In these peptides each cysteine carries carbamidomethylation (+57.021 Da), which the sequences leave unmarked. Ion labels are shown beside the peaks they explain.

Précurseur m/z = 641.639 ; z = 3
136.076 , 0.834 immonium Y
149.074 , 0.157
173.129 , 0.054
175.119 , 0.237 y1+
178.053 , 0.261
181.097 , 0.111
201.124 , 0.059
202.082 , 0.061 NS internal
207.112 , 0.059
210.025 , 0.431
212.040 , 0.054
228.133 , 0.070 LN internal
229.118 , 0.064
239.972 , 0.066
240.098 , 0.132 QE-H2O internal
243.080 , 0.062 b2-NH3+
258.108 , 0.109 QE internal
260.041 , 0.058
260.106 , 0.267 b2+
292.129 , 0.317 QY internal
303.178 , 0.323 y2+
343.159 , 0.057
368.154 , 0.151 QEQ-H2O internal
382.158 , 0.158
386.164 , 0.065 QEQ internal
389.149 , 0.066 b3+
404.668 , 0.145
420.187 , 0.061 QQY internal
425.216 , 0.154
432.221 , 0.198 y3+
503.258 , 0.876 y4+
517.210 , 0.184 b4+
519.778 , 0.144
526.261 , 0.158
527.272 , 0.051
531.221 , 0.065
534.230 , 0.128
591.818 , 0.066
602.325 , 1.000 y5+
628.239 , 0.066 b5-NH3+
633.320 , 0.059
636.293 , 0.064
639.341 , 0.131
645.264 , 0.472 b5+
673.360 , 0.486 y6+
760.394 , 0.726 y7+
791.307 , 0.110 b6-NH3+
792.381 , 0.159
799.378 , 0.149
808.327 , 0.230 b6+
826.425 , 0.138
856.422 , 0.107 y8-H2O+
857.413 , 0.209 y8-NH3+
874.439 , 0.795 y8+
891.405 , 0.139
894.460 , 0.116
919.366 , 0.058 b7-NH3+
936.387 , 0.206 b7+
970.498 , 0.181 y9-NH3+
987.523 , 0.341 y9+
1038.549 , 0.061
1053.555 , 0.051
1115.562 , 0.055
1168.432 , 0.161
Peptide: MQEQQYQLNSAVAEQR
Certainty: 0.99
Theoretical neutral mass: 1921.8952 Da; Protein: Uncharacterized protein PA2604 (PA2604, Q03268)

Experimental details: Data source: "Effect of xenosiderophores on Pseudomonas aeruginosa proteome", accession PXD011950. Derived from Pseudomonas aeruginosa PAO1. The sample: strain: PAO1; material: cell lysate; medium: iron-starvation medium. Proteins were cut into peptides with trypsin. The mass spectrometer used for acquisition was Q Exactive.